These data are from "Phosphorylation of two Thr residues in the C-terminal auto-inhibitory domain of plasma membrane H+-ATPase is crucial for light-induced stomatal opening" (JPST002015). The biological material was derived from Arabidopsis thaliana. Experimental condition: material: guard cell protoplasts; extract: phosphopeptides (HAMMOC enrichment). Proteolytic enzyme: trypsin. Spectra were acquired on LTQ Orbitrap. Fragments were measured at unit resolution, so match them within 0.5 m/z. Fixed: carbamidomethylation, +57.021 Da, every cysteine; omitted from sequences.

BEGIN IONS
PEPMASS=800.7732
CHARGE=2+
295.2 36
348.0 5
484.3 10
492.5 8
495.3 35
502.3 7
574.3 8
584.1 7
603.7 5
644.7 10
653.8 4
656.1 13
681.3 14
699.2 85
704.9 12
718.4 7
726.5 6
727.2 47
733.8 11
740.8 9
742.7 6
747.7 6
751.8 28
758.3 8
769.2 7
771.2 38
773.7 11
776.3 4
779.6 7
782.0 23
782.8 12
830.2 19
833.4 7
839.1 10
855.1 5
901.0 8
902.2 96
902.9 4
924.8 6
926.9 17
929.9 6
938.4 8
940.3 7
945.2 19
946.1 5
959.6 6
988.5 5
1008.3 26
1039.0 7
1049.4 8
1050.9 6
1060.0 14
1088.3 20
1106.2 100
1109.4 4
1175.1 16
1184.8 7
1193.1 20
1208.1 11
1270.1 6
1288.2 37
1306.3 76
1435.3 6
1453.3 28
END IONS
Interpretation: EES(+79.97)DDDMGFSLFE
Reliability: 99%
Modified residues: phosphorylation on S3 | Precursor mass error: -0.3 ppm | Bonds covered: 7 of 12 | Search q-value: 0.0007 | Order taken from the database: E1-D5, G8-F9
Fragment assignments: 295.2 is y2+, 495.3 is y4+, 656.1 is b5+, 681.3 is y6-H2O+, 699.2 is y6+, 751.8 is prec-H3PO4++, 771.2 is b6+, 830.2 is y7+, 902.2 is b7+, 945.2 is y8+, 946.1 is y8+ isotope, 1008.3 is b9-H3PO4+, 1088.3 is b9-H2O+, 1106.2 is b9+, 1175.1 is b10-H2O+ or y10+, 1193.1 is b10+, 1288.2 is b11-H2O+, 1306.3 is b11+, 1435.3 is b12-H2O+, 1453.3 is b12+